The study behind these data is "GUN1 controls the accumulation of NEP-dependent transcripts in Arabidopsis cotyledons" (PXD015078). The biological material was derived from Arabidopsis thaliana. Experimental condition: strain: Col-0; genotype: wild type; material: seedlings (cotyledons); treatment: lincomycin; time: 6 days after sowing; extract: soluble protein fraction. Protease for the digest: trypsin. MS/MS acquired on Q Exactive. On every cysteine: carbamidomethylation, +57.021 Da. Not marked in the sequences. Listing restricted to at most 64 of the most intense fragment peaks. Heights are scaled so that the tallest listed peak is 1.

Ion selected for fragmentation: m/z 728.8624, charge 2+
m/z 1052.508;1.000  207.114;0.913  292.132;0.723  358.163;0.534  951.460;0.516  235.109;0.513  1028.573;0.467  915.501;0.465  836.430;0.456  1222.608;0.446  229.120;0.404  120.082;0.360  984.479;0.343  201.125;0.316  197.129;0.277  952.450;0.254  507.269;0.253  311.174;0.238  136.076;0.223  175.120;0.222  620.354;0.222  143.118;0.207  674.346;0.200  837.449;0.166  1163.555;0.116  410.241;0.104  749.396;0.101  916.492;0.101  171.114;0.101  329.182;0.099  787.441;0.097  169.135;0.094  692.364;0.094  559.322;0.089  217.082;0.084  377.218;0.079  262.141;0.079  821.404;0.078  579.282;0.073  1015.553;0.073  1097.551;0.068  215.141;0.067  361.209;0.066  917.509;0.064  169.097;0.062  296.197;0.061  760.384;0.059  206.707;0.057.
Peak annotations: 175.12 is y1, 507.27 is y4, 620.35 is y5, 749.40 is y6, 836.43 is y7, 951.46 is y8, 1052.51 is y9, 1222.61 is y11, 235.11 is b2, 292.13 is b3, 207.11 is a2, 143.12 is int(GL-CO), 171.11 is int(GL), 197.13 is int(LT-H2O), 215.14 is int(LT), 217.08 is int(TD), 120.08 is Imm-F
Leading candidate: SFGLTDSEIANFR
Match probability: 99%
Mods: none; Mass error: +7.4 ppm; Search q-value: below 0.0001; Measured neutral mass: 1455.710 Da; Residues the ladder does not order: S1-F2, A10-F12